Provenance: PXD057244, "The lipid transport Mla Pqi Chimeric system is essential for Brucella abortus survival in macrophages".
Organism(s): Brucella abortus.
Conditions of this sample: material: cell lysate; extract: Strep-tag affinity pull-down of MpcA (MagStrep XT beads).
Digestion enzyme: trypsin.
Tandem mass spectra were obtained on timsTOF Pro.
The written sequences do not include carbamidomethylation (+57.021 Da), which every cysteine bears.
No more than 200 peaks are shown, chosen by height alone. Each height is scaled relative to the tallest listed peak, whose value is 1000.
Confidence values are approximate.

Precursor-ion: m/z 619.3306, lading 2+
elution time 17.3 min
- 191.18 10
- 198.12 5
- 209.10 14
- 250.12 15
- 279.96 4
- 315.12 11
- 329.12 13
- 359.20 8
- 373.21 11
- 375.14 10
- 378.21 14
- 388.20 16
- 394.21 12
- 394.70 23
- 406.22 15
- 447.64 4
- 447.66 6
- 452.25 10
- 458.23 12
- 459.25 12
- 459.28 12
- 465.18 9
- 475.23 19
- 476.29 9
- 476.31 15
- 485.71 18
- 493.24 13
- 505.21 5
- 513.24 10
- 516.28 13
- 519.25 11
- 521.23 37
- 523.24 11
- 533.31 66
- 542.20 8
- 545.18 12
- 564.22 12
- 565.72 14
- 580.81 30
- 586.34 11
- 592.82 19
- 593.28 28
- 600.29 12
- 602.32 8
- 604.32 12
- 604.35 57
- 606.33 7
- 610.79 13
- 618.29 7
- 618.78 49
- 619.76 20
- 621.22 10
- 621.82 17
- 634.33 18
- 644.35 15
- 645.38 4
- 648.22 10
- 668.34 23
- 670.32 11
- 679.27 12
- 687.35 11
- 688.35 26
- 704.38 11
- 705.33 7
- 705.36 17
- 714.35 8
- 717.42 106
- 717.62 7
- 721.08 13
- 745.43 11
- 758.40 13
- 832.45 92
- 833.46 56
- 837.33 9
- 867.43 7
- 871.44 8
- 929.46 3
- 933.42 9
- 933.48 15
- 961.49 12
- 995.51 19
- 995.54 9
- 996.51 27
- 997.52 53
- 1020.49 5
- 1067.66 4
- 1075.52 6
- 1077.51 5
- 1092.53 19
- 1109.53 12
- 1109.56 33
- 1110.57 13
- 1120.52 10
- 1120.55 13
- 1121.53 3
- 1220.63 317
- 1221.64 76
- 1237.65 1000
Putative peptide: TQYGALAARMR [highly likely]
Modified residues: none | Elemental formula: C52H88N18O15S | Calculated mass: 1236.6397 Da | Error: +5.6 ppm | Share of listed intensity explained: 45% | Bonds covered: 3 of 10 | Taxon: Brucella abortus | Measured neutral mass: 1236.647 Da | Order taken from the database: T1-A5, A8-R11
Interpreted peaks:
a5: 493.24
y4-NH3: 516.28
b5: 521.23
y4: 533.31
y5: 604.32
a6: 606.33
b6: 634.33
b7-H2O: 687.35
b7-NH3: 688.35
b7: 705.36
y6: 717.42
b8-H2O: 758.40
precursor: 1237.65